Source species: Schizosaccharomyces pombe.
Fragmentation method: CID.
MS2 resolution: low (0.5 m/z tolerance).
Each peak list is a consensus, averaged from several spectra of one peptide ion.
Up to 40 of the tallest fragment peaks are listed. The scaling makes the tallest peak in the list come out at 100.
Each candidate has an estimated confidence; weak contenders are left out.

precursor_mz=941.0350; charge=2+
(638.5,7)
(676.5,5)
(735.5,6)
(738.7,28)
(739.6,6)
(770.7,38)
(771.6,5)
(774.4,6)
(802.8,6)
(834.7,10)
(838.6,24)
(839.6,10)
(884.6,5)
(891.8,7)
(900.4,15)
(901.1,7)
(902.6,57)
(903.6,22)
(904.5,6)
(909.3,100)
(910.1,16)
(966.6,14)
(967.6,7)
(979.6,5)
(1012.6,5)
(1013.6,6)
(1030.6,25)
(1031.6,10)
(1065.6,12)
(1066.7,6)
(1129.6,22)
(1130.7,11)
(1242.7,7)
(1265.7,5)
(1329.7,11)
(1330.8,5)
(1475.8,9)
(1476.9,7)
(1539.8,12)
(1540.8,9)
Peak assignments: {"676.5": "y_5", "902.6": "y_7", "1030.6": "y_8", "1129.6": "y_9", "1242.7": "y_10", "1329.7": "y_11", "1539.8": "y_13", "770.7": "y_13++", "834.7": "y_15++", "979.6": "b_10", "884.6": "y_7-H2O", "1012.6": "y_8-H2O", "1013.6": "y_8-NH3", "735.5": "b_8-NH3", "903.6": "y_7 isotope", "1031.6": "y_8 isotope", "1130.7": "y_9 isotope", "1330.8": "y_11 isotope", "1540.8": "y_13 isotope"}
Possible sequences:
- VNGAPLSLVQPEILRM[Oxidation]K (very strong)
Elemental formula: C83H145N23O24S
Monoisotopic mass: 1880.0554 Da
Explained intensity: 48%